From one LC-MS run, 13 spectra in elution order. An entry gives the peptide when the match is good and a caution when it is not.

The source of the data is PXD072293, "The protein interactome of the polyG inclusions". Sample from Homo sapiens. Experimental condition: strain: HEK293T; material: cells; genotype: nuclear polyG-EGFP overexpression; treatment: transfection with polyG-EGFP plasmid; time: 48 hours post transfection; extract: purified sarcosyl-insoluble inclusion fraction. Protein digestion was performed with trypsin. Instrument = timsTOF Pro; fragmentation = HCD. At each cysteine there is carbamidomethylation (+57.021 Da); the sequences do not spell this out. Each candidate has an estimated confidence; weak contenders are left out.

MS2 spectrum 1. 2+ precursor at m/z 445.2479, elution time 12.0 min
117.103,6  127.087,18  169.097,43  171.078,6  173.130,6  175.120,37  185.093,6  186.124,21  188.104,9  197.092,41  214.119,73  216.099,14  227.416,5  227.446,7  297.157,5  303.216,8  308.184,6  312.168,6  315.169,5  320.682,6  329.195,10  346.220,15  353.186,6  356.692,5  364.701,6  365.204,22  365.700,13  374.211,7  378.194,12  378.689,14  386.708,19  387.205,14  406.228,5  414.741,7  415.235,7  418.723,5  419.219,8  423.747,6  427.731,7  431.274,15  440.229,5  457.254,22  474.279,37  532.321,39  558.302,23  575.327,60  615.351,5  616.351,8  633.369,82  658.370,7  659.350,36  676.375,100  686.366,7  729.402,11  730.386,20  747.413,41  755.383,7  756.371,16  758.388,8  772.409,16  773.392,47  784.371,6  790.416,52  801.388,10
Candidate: VNTTQK[Carbamyl]R 90%
Modified residues: carbamylation on K6; Formula: C35H64N14O13; Error: +4.0 ppm; Matched intensity: 54%; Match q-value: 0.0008
Identified fragments: 175.12 [y1], 186.12 [a2], 188.10 [int NT-CO], 197.09 [b2-NH3], 214.12 [b2], 216.10 [int NT], 297.16 [b3-H2O], 315.17 [b3], 329.20 [y2-NH3], 346.22 [y2], 386.71 [y6-H2O^2], 457.25 [y3-NH3], 474.28 [y3], 558.30 [y4-NH3], 575.33 [y4], 658.37 [y5-H2O], 659.35 [y5-NH3], 676.38 [y5], 772.41 [y6-H2O], 773.39 [y6-NH3], 790.42 [y6]

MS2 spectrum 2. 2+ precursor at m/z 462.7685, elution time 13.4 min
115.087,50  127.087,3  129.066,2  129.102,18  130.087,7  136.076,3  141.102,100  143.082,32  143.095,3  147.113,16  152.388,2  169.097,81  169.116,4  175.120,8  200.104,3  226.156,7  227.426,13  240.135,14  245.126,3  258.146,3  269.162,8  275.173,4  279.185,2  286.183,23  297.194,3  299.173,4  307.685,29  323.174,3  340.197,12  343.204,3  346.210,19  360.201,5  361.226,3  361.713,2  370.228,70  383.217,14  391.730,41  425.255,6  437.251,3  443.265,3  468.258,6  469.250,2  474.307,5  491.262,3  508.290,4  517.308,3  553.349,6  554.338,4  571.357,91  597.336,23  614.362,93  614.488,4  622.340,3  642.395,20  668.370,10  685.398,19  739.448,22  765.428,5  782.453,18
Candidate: AAPAPK[Carbamyl]AQK 90%
Modified residues: carbamylation on K6; Formula: C40H69N13O12; Error: +3.9 ppm; Matched intensity: 66%; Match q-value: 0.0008
Identified fragments: 115.09 [a2], 129.10 [y1-H2O], 130.09 [y1-NH3], 141.10 [int AP-CO], 143.08 [b2], 147.11 [y1], 169.10 [int AP], 200.10 [int AQ], 240.14 [b3], 258.15 [y2-NH3], 269.16 [int PK[Carbamyl]], 275.17 [y2], 299.17 [y5-NH3^2], 307.69 [y5^2], 340.20 [int APK[Carbamyl]], 343.20 [y6^2], 346.21 [y3], 383.22 [y7-NH3^2], 391.73 [y7^2], 437.25 [int PAPK[Carbamyl]], 468.26 [int PK[Carbamyl]AQ], 508.29 [int PAPK[Carbamyl]A], 517.31 [y4], 597.34 [y5-NH3], 614.36 [y5], 668.37 [y6-NH3], 685.40 [y6], 765.43 [y7-NH3], 782.45 [y7]

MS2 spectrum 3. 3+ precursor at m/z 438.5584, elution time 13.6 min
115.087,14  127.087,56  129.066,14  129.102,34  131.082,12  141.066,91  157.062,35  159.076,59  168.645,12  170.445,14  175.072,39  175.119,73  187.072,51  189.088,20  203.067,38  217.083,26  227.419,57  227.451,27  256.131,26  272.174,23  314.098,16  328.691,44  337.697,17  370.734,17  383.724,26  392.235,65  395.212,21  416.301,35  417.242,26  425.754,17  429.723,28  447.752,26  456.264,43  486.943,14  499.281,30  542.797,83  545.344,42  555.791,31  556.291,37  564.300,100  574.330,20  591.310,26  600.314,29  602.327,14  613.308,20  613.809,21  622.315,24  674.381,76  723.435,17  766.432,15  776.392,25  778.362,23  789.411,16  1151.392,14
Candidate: ADSEQPSK[Carbamyl]RPR 85%
Modified residues: carbamylation on K8; Formula: C52H88N20O20; Error: +3.8 ppm; Matched intensity: 33%; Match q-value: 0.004
Identified fragments: 159.08 [a2], 175.12 [y1], 187.07 [b2], 272.17 [y2], 383.72 [y6-NH3^2], 392.24 [y6^2], 447.75 [y7-NH3^2], 456.26 [y7^2], 555.79 [y9-NH3^2], 556.29 [y9-NH3^2 13C], 564.30 [y9^2], 613.31 [y10-NH3^2], 613.81 [y10-NH3^2 13C], 766.43 [y6-NH3]

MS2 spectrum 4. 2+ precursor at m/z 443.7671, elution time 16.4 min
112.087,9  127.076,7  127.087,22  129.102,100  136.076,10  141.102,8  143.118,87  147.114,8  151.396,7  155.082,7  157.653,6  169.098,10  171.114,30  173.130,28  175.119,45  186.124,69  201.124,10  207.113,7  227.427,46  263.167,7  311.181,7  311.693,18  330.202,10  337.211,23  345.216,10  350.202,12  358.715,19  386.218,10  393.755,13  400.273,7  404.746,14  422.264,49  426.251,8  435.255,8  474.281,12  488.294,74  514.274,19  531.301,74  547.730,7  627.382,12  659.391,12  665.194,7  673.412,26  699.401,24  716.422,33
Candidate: GLGKGGAK[Carbamyl]R 85%
Modified residues: carbamylation on K8; Formula: C36H67N15O11; Error: +5.9 ppm; Matched intensity: 38%; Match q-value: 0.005
Identified fragments: 112.09 [imm R-NH3], 143.12 [a2], 171.11 [b2], 175.12 [y1], 330.20 [y6^2], 350.20 [y7-NH3^2], 358.72 [y7^2], 435.26 [parent-NH3^2], 474.28 [y4], 514.27 [y5-NH3], 531.30 [y5], 659.39 [y6], 699.40 [y7-NH3], 716.42 [y7]

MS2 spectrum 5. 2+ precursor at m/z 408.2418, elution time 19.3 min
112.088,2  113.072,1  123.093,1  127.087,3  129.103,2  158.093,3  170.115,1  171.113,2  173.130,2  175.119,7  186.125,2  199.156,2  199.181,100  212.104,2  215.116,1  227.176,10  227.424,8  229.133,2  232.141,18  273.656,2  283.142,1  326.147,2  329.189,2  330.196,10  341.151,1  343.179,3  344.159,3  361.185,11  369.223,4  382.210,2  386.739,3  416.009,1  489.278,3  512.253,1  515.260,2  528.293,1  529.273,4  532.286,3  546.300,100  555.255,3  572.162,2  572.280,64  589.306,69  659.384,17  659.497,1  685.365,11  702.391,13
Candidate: LIGK[Carbamyl]EGR 70%; alternatively [Carbamyl]-LIGKEGR 15%
Same sequence; the site is what is uncertain.
Identified fragments for the leading candidate: 112.09 [imm R-NH3], 158.09 [y1-NH3], 171.11 [int IG], 175.12 [y1], 199.18 [a2], 215.12 [y2-NH3], 227.18 [b2], 232.14 [y2], 344.16 [y3-NH3], 361.19 [y3], 515.26 [y4-NH3], 532.29 [y4], 572.28 [y5-NH3], 589.31 [y5], 685.37 [y6-NH3], 702.39 [y6]

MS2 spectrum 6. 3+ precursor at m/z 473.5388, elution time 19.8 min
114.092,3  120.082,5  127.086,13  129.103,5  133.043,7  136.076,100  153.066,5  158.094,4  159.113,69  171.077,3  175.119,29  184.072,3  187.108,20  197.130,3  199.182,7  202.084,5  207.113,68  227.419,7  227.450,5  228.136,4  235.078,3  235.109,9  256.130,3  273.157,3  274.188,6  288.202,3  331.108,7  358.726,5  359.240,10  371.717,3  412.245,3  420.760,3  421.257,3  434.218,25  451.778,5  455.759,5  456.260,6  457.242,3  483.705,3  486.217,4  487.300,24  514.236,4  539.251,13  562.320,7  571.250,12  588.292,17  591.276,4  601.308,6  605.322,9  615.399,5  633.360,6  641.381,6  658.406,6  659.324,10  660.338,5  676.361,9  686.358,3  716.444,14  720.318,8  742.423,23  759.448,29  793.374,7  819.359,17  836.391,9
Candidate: AYGGSM[Oxidation]CAK[Carbamyl]CVR 90%
Modified residues: oxidation on M6 and carbamylation on K9; Formula: C55H91N19O19S3; Error: +3.2 ppm; Matched intensity: 46%; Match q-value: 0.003
Identified fragments: 133.04 [imm C(cam)], 136.08 [imm Y], 158.09 [y1-NH3], 175.12 [y1], 184.07 [int GGS-H2O], 202.08 [int GGS], 207.11 [a2], 235.08 [int SM[Oxidation]], 235.11 [b2], 274.19 [y2], 434.22 [y3], 483.71 [y7-NH3^2], 588.29 [y4-NH3], 605.32 [y4], 659.32 [y5-NH3], 676.36 [y5], 819.36 [y6-NH3], 836.39 [y6]

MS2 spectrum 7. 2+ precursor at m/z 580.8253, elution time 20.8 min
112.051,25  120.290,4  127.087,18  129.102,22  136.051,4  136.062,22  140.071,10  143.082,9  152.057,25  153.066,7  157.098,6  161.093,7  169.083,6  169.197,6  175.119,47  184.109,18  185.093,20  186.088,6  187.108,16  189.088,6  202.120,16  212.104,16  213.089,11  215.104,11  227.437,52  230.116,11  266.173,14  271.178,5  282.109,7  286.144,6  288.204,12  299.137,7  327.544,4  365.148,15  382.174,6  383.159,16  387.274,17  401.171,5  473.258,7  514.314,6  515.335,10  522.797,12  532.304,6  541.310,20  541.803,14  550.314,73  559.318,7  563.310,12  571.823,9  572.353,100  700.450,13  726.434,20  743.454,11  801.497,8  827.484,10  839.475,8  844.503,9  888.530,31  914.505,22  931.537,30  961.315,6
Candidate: QTSTK[Carbamyl]GQVLR 90%
Modified residues: carbamylation on K5; Formula: C47H85N17O17; Error: +4.4 ppm; Matched intensity: 39%; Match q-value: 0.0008
Identified fragments: 175.12 [y1], 202.12 [a2], 212.10 [b2-H2O], 213.09 [b2-NH3], 230.12 [b2], 271.18 [y2-NH3], 286.14 [b5-H2O^2], 288.20 [y2], 299.14 [b3-H2O], 387.27 [y3], 401.17 [b4-NH3], 515.34 [y4], 571.82 [parent-H2O^2], 572.35 [y5], 726.43 [y6-NH3], 743.45 [y6], 827.48 [y7-NH3], 844.50 [y7], 914.51 [y8-NH3], 931.54 [y8]

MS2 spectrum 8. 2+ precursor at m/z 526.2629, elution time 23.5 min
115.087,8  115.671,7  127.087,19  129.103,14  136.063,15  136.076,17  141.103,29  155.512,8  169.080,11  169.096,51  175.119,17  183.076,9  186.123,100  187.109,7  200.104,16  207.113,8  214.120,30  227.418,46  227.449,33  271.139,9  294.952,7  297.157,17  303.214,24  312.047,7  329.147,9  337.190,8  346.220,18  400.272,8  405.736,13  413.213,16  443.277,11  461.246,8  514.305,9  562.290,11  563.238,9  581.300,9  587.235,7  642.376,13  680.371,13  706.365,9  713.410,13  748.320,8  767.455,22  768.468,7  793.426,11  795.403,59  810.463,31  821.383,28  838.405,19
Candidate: NVDVYDK[Carbamyl]R 85%
Modified residues: carbamylation on K7; Formula: C44H70N14O16; Error: +1.7 ppm; Matched intensity: 29%; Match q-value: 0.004
Identified fragments: 136.08 [imm Y], 175.12 [y1], 186.12 [a2], 214.12 [b2], 329.15 [b3], 346.22 [y2], 461.25 [y3], 706.37 [y5-NH3], 821.38 [y6-NH3], 838.41 [y6]

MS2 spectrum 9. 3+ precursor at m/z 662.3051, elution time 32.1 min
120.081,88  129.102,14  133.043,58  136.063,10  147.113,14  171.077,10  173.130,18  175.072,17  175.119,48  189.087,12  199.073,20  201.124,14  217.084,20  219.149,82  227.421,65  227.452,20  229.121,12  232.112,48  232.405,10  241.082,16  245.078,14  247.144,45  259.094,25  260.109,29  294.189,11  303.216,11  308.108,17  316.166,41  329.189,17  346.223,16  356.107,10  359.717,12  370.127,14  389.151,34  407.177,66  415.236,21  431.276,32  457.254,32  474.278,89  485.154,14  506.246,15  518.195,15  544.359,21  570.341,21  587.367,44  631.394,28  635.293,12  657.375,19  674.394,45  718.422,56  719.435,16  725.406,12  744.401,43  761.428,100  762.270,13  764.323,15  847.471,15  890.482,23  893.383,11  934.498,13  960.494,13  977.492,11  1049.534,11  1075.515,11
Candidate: VFCVEEEDSESSLQK[Carbamyl]R 90%
Modified residues: carbamylation on K15; Formula: C81H129N23O33S; Error: +4.6 ppm; Matched intensity: 72%; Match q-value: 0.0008
Identified fragments: 120.08 [imm F], 133.04 [imm C(cam)], 173.13 [int SL-CO], 175.07 [int SS], 175.12 [y1], 189.09 [int SE-CO], 199.07 [int SE-H2O], 201.12 [int SL], 217.08 [int SE], 219.15 [a2], 229.12 [int VE], 232.11 [int CV-CO], 241.08 [int EE-H2O], 245.08 [int ED], 247.14 [b2], 259.09 [int EE], 260.11 [int CV], 294.19 [y4^2], 308.11 [int FC], 329.19 [y2-NH3], 346.22 [y2], 389.15 [int CVE], 407.18 [b3], 457.25 [y3-NH3], 474.28 [y3], 506.25 [b4], 518.20 [int CVEE], 570.34 [y4-NH3], 587.37 [y4], 635.29 [b5], 657.38 [y5-NH3], 674.39 [y5], 744.40 [y6-NH3], 761.43 [y6], 764.32 [b6], 890.48 [y7], 893.38 [b7], 960.49 [y8-NH3], 977.49 [y8], 1075.52 [y9-NH3]

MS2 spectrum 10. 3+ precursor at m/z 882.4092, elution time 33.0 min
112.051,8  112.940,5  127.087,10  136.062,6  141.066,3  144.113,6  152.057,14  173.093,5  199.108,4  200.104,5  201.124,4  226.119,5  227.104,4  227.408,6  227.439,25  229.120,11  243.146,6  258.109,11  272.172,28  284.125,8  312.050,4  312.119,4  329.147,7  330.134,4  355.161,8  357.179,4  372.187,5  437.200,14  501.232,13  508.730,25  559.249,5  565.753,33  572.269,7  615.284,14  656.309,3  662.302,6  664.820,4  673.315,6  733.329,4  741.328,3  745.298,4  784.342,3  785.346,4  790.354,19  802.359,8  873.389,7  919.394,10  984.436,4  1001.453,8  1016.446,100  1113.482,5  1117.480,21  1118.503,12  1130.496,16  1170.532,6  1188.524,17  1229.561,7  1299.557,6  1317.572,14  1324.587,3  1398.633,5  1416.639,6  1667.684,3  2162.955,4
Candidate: [Carbamyl]-KAEEATEAQEVVEATPEGACTEPR 70%; alternatively K[Carbamyl]AEEATEAQEVVEATPEGACTEPR 20%
Same sequence; the site is what is uncertain.
Identified fragments for the leading candidate: 144.11 [a1], 173.09 [int AT], 199.11 [int TP], 200.10 [int AQ], 201.12 [int EV-CO], 226.12 [b2-NH3], 227.10 [int PE], 229.12 [int EV], 243.15 [b2], 258.11 [int QE], 272.17 [y2], 284.13 [int PEG], 329.15 [int EAQ], 355.16 [b3-NH3], 357.18 [int QEV], 372.19 [b3], 437.20 [b8^2], 501.23 [b4], 508.73 [y9^2], 559.25 [y10^2], 565.75 [b10^2], 572.27 [b5], 615.28 [b11^2], 656.31 [b12-NH3^2], 662.30 [y5], 664.82 [b12^2], 673.32 [b6], 733.33 [y6], 784.34 [b7-H2O], 790.35 [y7], 802.36 [b7], 873.39 [b8], 919.39 [y8], 984.44 [b9-NH3], 1001.45 [b9], 1016.45 [y9], 1113.48 [b10-NH3], 1117.48 [y10], 1130.50 [b10], 1170.53 [y11-H2O], 1188.52 [y11], 1229.56 [b11], 1299.56 [y12-H2O], 1317.57 [y12], 1398.63 [y13-H2O], 1416.64 [y13]

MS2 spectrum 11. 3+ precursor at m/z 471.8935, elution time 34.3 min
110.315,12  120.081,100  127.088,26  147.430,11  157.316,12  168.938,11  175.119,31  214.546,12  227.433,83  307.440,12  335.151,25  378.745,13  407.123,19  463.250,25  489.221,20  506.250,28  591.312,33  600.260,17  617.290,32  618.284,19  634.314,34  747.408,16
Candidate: M[Oxidation]SDGLFLQK[Carbamyl]CR 90%
Modified residues: oxidation on M1 and carbamylation on K9; Formula: C58H96N18O19S2; Error: +3.3 ppm; Matched intensity: 51%; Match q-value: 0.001
Identified fragments: 120.08 [imm F], 175.12 [y1], 335.15 [y2], 407.12 [b4], 489.22 [y3-NH3], 506.25 [y3], 617.29 [y4-NH3], 634.31 [y4], 747.41 [y5]

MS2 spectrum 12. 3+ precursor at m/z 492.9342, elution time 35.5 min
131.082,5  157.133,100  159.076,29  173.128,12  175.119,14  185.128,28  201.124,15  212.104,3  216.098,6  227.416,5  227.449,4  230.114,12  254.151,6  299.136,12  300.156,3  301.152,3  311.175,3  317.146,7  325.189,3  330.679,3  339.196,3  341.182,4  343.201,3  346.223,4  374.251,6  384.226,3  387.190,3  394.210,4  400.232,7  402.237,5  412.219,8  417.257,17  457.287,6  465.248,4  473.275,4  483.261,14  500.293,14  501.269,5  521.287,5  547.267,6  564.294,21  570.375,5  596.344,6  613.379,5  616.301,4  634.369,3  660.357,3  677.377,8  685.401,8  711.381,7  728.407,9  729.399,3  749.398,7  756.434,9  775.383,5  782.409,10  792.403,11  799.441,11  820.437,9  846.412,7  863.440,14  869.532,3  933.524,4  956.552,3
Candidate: AITGASLADIM[Oxidation]AK[Carbamyl]R 90%
Modified residues: oxidation on M11 and carbamylation on K13; Formula: C61H109N19O21S; Error: +2.8 ppm; Matched intensity: 76%; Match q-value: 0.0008
Identified fragments: 131.08 [int TG-CO], 157.13 [a2], 159.08 [int TG], 173.13 [int SL-CO], 175.12 [y1], 185.13 [b2], 201.12 [int SL], 212.10 [int TGA-H2O], 216.10 [int GAS], 230.11 [int TGA], 300.16 [int LAD], 317.15 [int TGAS], 325.19 [b4-H2O], 330.68 [y5-NH3^2], 339.20 [y5^2], 343.20 [b4], 346.22 [y2], 387.19 [int SLAD], 400.23 [y3-NH3], 417.26 [y3], 473.28 [a6], 483.26 [b6-H2O], 500.29 [y4-CH4SO], 501.27 [b6], 547.27 [y4-NH3], 564.29 [y4], 596.34 [b7-H2O], 613.38 [y5-CH4SO], 660.36 [y5-NH3], 677.38 [y5], 685.40 [b8], 728.41 [y6-CH4SO], 775.38 [y6-NH3], 782.41 [b9-H2O], 792.40 [y6], 799.44 [y7-CH4SO], 846.41 [y7-NH3], 863.44 [y7]

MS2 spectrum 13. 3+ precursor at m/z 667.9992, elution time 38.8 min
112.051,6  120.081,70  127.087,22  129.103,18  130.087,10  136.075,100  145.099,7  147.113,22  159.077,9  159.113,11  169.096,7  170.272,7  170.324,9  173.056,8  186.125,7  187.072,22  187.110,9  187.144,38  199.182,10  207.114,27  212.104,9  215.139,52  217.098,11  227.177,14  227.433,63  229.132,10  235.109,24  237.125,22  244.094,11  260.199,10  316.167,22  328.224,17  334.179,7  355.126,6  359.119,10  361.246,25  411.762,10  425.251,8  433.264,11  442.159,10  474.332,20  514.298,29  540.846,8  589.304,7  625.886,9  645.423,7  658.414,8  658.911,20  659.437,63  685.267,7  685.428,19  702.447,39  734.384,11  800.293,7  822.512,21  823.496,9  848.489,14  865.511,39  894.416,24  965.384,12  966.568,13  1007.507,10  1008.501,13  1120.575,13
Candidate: FSVSGEGEGDATYGK[Carbamyl]LTLK 90%
Modified residues: carbamylation on K15; Formula: C87H136N22O32; Error: +3.3 ppm; Matched intensity: 60%; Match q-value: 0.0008
Identified fragments: 120.08 [imm F], 129.10 [y1-H2O], 130.09 [y1-NH3], 136.08 [imm Y], 147.11 [y1], 159.08 [int GE-CO], 159.11 [int SV-CO], 169.10 [int SV-H2O], 173.06 [int GD], 187.07 [int GE], 187.11 [int SV], 187.14 [int LT-CO], 207.11 [a2], 215.14 [int LT], 217.10 [b2-H2O], 229.13 [int GK[Carbamyl]], 235.11 [b2], 244.09 [int GEG], 260.20 [y2], 316.17 [b3-H2O], 328.22 [int LTL], 334.18 [b3], 359.12 [int GEGD], 361.25 [y3], 433.26 [y7^2], 474.33 [y4], 685.43 [y6-NH3], 702.45 [y6], 848.49 [y7-NH3], 865.51 [y7], 965.38 [b10], 966.57 [y8]